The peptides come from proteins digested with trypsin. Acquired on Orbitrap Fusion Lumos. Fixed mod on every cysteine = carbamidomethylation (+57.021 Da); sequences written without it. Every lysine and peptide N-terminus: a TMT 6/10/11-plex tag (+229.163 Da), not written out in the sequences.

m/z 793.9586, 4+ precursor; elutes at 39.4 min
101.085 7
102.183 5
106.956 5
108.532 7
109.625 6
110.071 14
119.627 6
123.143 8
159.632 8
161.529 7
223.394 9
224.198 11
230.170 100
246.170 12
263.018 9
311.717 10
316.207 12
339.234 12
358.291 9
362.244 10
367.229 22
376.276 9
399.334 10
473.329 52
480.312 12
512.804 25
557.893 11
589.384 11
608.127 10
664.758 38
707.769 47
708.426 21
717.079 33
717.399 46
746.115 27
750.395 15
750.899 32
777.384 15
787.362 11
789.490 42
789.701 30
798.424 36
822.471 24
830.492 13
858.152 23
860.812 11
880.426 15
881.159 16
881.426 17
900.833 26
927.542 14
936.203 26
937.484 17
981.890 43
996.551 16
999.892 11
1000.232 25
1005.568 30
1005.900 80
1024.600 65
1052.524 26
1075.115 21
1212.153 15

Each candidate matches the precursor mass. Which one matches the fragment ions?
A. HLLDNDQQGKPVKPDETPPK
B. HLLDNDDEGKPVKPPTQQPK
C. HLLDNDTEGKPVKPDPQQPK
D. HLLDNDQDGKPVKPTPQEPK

B, namely HLLDNDDEGKPVKPPTQQPK.

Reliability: secure, 99%
Marked peaks:
immonium H: 110.071
cleaved tag: 230.170
a1: 339.234
b1: 367.229
y1: 376.276
y2: 473.329
b2: 480.312
y7²⁺: 512.804
y12³⁺: 664.758
y13³⁺: 707.769
b4: 708.426
b13³⁺: 717.079
y14³⁺: 746.115
y10²⁺: 789.490
prec-NH3⁴⁺: 789.701
b10²⁺: 798.424
b5: 822.471
y5: 830.492
b17³⁺: 858.152
y17³⁺: 860.812
b18³⁺: 900.833
y6: 927.542
y19³⁺: 936.203
b6: 937.484
y7: 1024.600
b7: 1052.524
b13²⁺: 1075.115